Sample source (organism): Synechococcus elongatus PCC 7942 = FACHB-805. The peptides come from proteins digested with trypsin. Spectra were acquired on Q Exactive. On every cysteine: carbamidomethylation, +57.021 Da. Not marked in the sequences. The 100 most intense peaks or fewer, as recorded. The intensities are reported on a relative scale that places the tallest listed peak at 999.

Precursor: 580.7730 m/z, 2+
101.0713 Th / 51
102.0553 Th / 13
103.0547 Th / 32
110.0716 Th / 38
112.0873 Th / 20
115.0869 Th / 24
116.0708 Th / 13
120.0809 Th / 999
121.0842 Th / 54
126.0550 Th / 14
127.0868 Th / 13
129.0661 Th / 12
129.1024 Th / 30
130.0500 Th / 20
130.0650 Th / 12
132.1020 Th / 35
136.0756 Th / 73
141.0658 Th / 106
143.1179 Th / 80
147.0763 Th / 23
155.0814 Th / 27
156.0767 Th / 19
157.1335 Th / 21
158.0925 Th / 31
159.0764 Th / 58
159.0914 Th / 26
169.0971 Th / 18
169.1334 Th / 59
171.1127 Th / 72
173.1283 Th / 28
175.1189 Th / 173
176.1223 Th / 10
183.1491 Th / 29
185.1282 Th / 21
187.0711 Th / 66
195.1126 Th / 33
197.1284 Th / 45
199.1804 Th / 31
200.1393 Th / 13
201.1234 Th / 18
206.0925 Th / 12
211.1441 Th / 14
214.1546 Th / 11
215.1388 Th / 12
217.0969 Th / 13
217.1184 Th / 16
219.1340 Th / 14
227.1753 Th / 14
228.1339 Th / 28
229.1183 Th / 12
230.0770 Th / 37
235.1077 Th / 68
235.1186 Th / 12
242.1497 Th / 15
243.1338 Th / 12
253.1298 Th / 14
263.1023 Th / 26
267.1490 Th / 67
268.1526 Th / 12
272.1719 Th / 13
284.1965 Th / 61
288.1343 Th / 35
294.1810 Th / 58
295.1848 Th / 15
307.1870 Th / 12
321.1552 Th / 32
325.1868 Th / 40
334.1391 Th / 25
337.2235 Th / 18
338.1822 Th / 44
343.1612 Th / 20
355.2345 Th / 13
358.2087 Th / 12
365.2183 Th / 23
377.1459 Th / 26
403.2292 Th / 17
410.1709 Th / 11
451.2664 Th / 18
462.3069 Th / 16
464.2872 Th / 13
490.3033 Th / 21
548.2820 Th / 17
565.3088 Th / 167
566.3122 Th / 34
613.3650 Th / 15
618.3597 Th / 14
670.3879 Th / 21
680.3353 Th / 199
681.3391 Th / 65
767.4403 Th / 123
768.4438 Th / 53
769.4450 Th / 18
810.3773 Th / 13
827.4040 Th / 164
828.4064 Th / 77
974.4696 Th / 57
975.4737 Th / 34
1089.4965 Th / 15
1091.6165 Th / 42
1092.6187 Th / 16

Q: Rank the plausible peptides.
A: ADFFDNLYR - 99%

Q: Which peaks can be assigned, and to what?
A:
mz,ion
120.0809,imm. F
680.3353,y5
175.1189,y1
565.3088,y4
827.4040,y6
828.4064,y6 iso1
136.0756,imm. Y
235.1077,int(DF-CO)
187.0711,b2
681.3391,y5 iso1
159.0764,a2
974.4696,y7
121.0842,imm. F iso1
338.1822,y2
230.0770,int(DN)
975.4737,y7 iso1
566.3122,y4 iso1
321.1552,y2-NH3
158.0925,y1-NH3
228.1339,int(NL)
263.1023,int(DF)
377.1459,int(FDN)
334.1391,b3
112.0873,imm. R-NH3
343.1612,int(DNL)
451.2664,y3
548.2820,y4-NH3
1089.4965,y8
200.1393,int(NL-CO)
810.3773,y6-NH3
410.1709,int(DFF)
176.1223,y1 iso1

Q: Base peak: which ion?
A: At m/z 120.0809 the ion is imm. F, which denotes the immonium ion of phenylalanine.

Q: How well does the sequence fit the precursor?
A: Computed m/z 580.7722, giving +1.4 ppm error.